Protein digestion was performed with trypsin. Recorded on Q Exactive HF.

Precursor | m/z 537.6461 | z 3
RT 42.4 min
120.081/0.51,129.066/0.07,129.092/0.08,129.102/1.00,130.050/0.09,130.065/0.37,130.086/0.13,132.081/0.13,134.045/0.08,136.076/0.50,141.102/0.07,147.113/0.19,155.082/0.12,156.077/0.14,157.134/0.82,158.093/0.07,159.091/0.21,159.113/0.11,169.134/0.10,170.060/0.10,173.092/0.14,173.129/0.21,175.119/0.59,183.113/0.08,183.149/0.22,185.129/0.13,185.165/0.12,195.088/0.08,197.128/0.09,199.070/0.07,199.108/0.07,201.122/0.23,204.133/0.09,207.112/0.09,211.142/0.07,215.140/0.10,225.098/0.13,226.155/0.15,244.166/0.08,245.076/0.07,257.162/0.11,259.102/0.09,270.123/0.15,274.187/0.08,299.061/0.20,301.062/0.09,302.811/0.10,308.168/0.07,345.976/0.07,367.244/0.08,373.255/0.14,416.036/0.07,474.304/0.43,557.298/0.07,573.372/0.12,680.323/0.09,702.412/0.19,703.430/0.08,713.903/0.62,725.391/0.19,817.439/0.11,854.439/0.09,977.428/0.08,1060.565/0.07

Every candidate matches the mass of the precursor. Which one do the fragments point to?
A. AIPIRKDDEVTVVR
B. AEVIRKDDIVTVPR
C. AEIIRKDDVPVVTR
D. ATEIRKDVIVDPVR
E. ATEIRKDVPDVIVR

A, that is, AIPIRKDDEVTVVR.

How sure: confident
Peak labels: 175.119 -> y1, 274.187 -> y2, 373.255 -> y3, 474.304 -> y4, 573.372 -> y5, 702.412 -> y6, 817.439 -> y7, 1060.565 -> y9, 713.903 -> y12^2+, 185.129 -> b2, 158.093 -> y1-NH3, 257.162 -> y2-NH3, 157.134 -> a2, 367.244 -> int PIR, 725.391 -> int PIRKDD